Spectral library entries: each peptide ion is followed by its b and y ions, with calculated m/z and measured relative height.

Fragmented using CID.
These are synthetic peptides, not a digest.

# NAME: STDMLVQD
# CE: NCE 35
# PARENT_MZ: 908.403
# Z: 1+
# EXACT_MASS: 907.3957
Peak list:
#1 mz = 361.172 | h = 60 | id = y3
#2 mz = 435.154 | h = 40 | id = b4
#3 mz = 474.256 | h = 40 | id = y4
#4 mz = 548.238 | h = 320 | id = b5
#5 mz = 605.296 | h = 50 | id = y5
#6 mz = 647.307 | h = 1000 | id = b6
#7 mz = 720.323 | h = 60 | id = y6
#8 mz = 775.365 | h = 540 | id = b7
#9 mz = 821.371 | h = 20 | id = y7

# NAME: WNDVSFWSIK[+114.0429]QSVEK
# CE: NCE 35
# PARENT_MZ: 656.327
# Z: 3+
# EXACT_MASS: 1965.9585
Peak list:
#1 mz = 276.155 | h = 60 | id = y2
#2 mz = 301.130 | h = 110 | id = b2
#3 mz = 375.224 | h = 80 | id = y3
#4 mz = 416.156 | h = 70 | id = b3
#5 mz = 416.730 | h = 470 | id = y6++
#6 mz = 462.256 | h = 180 | id = y4
#7 mz = 473.272 | h = 270 | id = y7++
#8 mz = 515.225 | h = 70 | id = b4
#9 mz = 516.788 | h = 570 | id = y8++
#10 mz = 590.314 | h = 370 | id = y5
#11 mz = 602.257 | h = 40 | id = b5
#12 mz = 609.828 | h = 250 | id = y9++
#13 mz = 683.362 | h = 270 | id = y10++
#14 mz = 689.333 | h = 30 | id = b10++
#15 mz = 726.878 | h = 560 | id = y11++
#16 mz = 749.325 | h = 40 | id = b6
#17 mz = 753.362 | h = 30 | id = b11++
#18 mz = 776.412 | h = 250 | id = y12++
#19 mz = 796.878 | h = 20 | id = b12++
#20 mz = 832.452 | h = 320 | id = y6
#21 mz = 833.925 | h = 1000 | id = y13++
#22 mz = 846.412 | h = 40 | id = b13++
#23 mz = 890.947 | h = 350 | id = y14++
#24 mz = 910.934 | h = 150 | id = b14++
#25 mz = 935.405 | h = 40 | id = b7
#26 mz = 945.536 | h = 70 | id = y7
#27 mz = 1022.437 | h = 20 | id = b8
#28 mz = 1032.568 | h = 150 | id = y8
#29 mz = 1135.521 | h = 20 | id = b9
#30 mz = 1218.648 | h = 30 | id = y9

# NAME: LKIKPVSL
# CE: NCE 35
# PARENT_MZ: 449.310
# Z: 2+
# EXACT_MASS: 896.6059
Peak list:
#1 mz = 132.102 | h = 20 | id = y1
#2 mz = 219.134 | h = 100 | id = y2
#3 mz = 242.186 | h = 290 | id = b2
#4 mz = 340.247 | h = 20 | id = b6++
#5 mz = 355.270 | h = 100 | id = b3
#6 mz = 383.763 | h = 120 | id = b7++
#7 mz = 392.768 | h = 290 | id = y7++
#8 mz = 415.255 | h = 190 | id = y4
#9 mz = 483.365 | h = 70 | id = b4
#10 mz = 543.350 | h = 180 | id = y5
#11 mz = 656.434 | h = 1000 | id = y6
#12 mz = 679.487 | h = 160 | id = b6
#13 mz = 766.519 | h = 80 | id = b7
#14 mz = 784.529 | h = 40 | id = y7

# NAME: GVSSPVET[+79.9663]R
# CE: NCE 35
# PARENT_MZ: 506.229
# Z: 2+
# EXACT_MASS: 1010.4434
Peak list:
#1 mz = 157.097 | h = 160 | id = b2
#2 mz = 175.119 | h = 40 | id = y1
#3 mz = 244.129 | h = 130 | id = b3
#4 mz = 292.626 | h = 30 | id = y4++
#5 mz = 331.161 | h = 140 | id = b4
#6 mz = 341.152 | h = 320 | id = y5++
#7 mz = 356.133 | h = 50 | id = y2
#8 mz = 384.668 | h = 70 | id = y6++
#9 mz = 428.214 | h = 1000 | id = b5
#10 mz = 477.718 | h = 160 | id = y8++
#11 mz = 485.176 | h = 60 | id = y3
#12 mz = 527.282 | h = 20 | id = b6
#13 mz = 584.244 | h = 50 | id = y4
#14 mz = 656.325 | h = 40 | id = b7
#15 mz = 681.297 | h = 920 | id = y5
#16 mz = 768.329 | h = 290 | id = y6
#17 mz = 837.339 | h = 30 | id = b8
#18 mz = 855.361 | h = 620 | id = y7

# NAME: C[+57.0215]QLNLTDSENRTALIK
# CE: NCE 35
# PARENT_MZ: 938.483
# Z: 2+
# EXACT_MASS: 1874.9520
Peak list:
#1 mz = 289.096 | h = 70 | id = b2
#2 mz = 373.281 | h = 81 | id = y3
#3 mz = 402.181 | h = 116 | id = b3
#4 mz = 444.318 | h = 23 | id = y4
#5 mz = 472.780 | h = 12 | id = y8++
#6 mz = 516.224 | h = 81 | id = b4
#7 mz = 545.366 | h = 47 | id = y5
#8 mz = 573.809 | h = 23 | id = y10++
#9 mz = 629.308 | h = 128 | id = b5
#10 mz = 666.304 | h = 35 | id = b11++
#11 mz = 680.875 | h = 35 | id = y12++
#12 mz = 701.467 | h = 81 | id = y6
#13 mz = 716.828 | h = 35 | id = b12++
#14 mz = 730.355 | h = 81 | id = b6
#15 mz = 737.897 | h = 174 | id = y13++
#16 mz = 752.346 | h = 209 | id = b13++
#17 mz = 794.439 | h = 221 | id = y14++
#18 mz = 808.888 | h = 337 | id = b14++
#19 mz = 815.510 | h = 233 | id = y7
#20 mz = 845.382 | h = 256 | id = b7
#21 mz = 858.468 | h = 81 | id = y15++
#22 mz = 865.431 | h = 151 | id = b15++
#23 mz = 944.552 | h = 58 | id = y8
#24 mz = 1031.584 | h = 1000 | id = y9
#25 mz = 1061.457 | h = 58 | id = b9
#26 mz = 1146.611 | h = 233 | id = y10
#27 mz = 1175.500 | h = 12 | id = b10
#28 mz = 1247.659 | h = 430 | id = y11
#29 mz = 1331.601 | h = 81 | id = b11
#30 mz = 1360.743 | h = 174 | id = y12
#31 mz = 1432.649 | h = 47 | id = b12
#32 mz = 1474.786 | h = 186 | id = y13
#33 mz = 1503.686 | h = 128 | id = b13
#34 mz = 1587.870 | h = 70 | id = y14
#35 mz = 1616.770 | h = 267 | id = b14
#36 mz = 1729.854 | h = 140 | id = b15

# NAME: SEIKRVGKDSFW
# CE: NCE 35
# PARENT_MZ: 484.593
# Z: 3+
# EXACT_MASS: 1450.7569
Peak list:
#1 mz = 205.097 | h = 210 | id = y1
#2 mz = 217.082 | h = 110 | id = b2
#3 mz = 330.166 | h = 10 | id = b3
#4 mz = 352.166 | h = 30 | id = y2
#5 mz = 439.198 | h = 10 | id = y3
#6 mz = 449.777 | h = 110 | id = b8++
#7 mz = 458.261 | h = 20 | id = b4
#8 mz = 497.759 | h = 90 | id = y8++
#9 mz = 507.291 | h = 90 | id = b9++
#10 mz = 550.807 | h = 50 | id = b10++
#11 mz = 561.806 | h = 190 | id = y9++
#12 mz = 614.362 | h = 20 | id = b5
#13 mz = 618.348 | h = 670 | id = y10++
#14 mz = 624.341 | h = 1000 | id = b11++
#15 mz = 682.870 | h = 30 | id = y11++
#16 mz = 739.341 | h = 10 | id = y6
#17 mz = 838.409 | h = 10 | id = y7